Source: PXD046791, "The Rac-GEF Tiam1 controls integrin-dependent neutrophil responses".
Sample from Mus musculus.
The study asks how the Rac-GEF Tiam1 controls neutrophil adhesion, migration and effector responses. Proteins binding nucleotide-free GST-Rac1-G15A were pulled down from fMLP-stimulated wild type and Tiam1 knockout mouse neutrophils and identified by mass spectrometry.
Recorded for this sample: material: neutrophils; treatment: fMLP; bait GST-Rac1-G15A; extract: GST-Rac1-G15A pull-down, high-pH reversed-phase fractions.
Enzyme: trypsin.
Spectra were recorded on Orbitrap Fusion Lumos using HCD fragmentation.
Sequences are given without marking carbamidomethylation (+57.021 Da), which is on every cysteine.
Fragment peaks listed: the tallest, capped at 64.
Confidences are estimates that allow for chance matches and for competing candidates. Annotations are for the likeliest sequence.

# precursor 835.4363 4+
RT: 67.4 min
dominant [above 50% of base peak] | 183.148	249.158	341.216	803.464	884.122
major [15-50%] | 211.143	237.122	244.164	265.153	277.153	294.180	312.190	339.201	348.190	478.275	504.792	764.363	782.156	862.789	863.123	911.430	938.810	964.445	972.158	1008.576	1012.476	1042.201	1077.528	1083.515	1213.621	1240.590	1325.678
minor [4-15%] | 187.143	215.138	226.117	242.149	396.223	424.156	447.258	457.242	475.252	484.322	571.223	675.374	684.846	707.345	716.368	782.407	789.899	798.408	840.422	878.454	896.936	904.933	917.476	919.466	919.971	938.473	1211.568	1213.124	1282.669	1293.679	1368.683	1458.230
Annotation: {"675.374": "y6", "964.445": "y8", "1077.528": "y9", "1240.590": "y10", "1368.683": "y11", "684.846": "y11 2+", "798.408": "y14 2+", "919.466": "y16 2+", "1213.124": "y22 2+", "1325.678": "y24 2+", "884.122": "y24 3+", "938.473": "y25 3+", "972.158": "y26 3+", "1042.201": "y28 3+", "215.138": "b2", "312.190": "b3", "789.899": "y14-NH3 2+", "1293.679": "y24-CH4SO 2+", "294.180": "b3-H2O", "187.143": "a2", "242.149": "GLA internal", "341.216": "IGAV internal", "396.223": "PQGL internal", "475.252": "PITY internal", "919.971": "y16 2+ isotope", "938.810": "y25 3+ isotope", "1213.621": "y22 2+ isotope"}
Candidate: LTPITYPQGLAM[Oxidation]AKEIGAVKYLECSALTQR [90%]
Modifications: oxidation on M12
Elemental formula: C148H244N38O45S2
Calculated mass: 3337.7414 Da
Error: -7.6 ppm
Cleavages seen: 13 of 29
From protein: Ras-related C3 botulinum toxin substrate 1 (Rac1, P63001)
Position in protein: 134-163
Neutral mass: 3337.716 Da
Order taken from the database: L1-T2, P7-Q8, G9-K14, E15-I16, G17-V19, E23-C24, S25-R30